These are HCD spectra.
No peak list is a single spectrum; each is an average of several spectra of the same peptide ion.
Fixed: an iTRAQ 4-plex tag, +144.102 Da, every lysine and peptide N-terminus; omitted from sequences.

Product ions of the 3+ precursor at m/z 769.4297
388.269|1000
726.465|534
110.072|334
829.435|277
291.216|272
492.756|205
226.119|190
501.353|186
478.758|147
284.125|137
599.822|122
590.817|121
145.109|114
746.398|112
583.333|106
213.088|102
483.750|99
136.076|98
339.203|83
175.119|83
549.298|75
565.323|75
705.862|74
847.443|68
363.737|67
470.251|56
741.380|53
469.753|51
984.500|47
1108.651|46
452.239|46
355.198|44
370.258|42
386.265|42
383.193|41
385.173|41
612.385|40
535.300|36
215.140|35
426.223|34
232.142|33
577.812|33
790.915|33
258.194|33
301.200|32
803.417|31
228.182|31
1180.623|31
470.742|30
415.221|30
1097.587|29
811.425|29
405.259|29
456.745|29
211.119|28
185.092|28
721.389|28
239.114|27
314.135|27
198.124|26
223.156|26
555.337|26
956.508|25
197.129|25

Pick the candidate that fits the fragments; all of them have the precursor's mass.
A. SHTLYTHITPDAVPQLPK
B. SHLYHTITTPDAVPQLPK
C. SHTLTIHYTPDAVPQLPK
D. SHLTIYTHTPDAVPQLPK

A; SHTLYTHITPDAVPQLPK.

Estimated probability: 99%
Peaks accounted for: 291.216: y1, 388.269: y2, 501.353: y3, 726.465: y5, 363.737: y5^2, 1108.651: y9, 232.142: b1, 470.251: b3, 583.333: b4, 746.398: b5, 847.443: b6, 984.500: b7, 492.756: b7^2, 1097.587: b8, 549.298: b8^2, 599.822: b9^2, 705.862: b11^2, 741.380: b12^2, 790.915: b13^2, 370.258: y2-18, 612.385: y4-17, 452.239: b3-18, 565.323: b4-18, 829.435: b6-18, 415.221: b6-18^2, 483.750: b7-18^2, 1180.623: b9-18, 590.817: b9-18^2, 555.337: a4, 956.508: a7, 185.092: internal PD-28, 197.129: internal VP, 198.124: internal PQ-28, 211.119: internal HT-28, 213.088: internal PD, 215.140: internal TL, 226.119: internal PQ, 239.114: internal HT, 284.125: internal PDA, 314.135: internal TPD, 339.203: internal PQL, 383.193: internal PDAV, 385.173: internal TPDA, 110.072: imm H, 136.076: imm Y, 145.109: whole tag